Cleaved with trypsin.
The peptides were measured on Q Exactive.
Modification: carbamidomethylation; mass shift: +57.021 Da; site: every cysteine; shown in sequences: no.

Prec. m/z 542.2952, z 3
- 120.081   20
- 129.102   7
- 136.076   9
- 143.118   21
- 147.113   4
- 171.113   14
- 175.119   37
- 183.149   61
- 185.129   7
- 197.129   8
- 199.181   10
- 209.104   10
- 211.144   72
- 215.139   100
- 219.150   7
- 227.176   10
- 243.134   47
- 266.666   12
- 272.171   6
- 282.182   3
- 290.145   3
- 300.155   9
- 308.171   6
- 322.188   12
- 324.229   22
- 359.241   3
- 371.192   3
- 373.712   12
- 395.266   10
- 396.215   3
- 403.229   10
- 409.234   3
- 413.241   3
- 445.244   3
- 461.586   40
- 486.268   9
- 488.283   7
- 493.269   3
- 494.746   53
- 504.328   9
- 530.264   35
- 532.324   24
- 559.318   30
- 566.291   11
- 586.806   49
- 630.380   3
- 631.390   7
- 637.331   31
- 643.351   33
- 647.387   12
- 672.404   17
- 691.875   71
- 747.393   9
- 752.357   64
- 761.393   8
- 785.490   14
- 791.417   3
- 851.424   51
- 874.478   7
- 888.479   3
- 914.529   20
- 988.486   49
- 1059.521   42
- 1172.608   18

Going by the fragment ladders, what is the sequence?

The uncharged mass of the precursor at m/z 542.2952 (3+) is 1623.864 Da.

The y series is read from the C-terminus and starts from water plus a proton (19.018):
y1 175.119: +156.101 = R
y2 290.145: +115.026 = D
y3 403.229: +113.084 = L/I
y4 566.291: +163.062 = Y
y5 637.331: +71.040 = A
y6 752.357: +115.026 = D
y7 851.424: +99.067 = V
y8 988.486: +137.062 = H
y9 1059.521: +71.035 = A
y10 1172.608: +113.087 = L/I
Step from the final y ion to the whole peptide (MH+): 452.26 = residues left unassigned

Combined: [452.26 Da]LAHVDAYLDR. These steps give only the mass of each gap. L = Leu or Ile.

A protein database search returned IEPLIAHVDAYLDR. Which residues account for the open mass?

- IEPL: calculated 452.263, observed 452.26
Peptide mass: 1623.862 Da (calculated).

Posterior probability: 99%
Identified fragments:
mz,ion
136.076,imm. Y
175.119,y1
183.149,PL-CO internal
185.129,IA internal
199.181,LI-CO internal
209.104,AH internal
211.144,PL internal
215.139,a2
227.176,LI internal
243.134,b2
290.145,y2
308.171,AHV internal
322.188,IAH internal
324.229,PLI internal
395.266,PLIA internal
403.229,y3
461.586,y12+++
494.746,y8++
530.264,y9++
532.324,PLIAH internal
566.291,y4
586.806,y10++
631.390,PLIAHV internal
637.331,y5
643.351,y11++
691.875,y12++
747.393,y13-H2O++
752.357,y6
851.424,y7
988.486,y8
1059.521,y9
1172.608,y10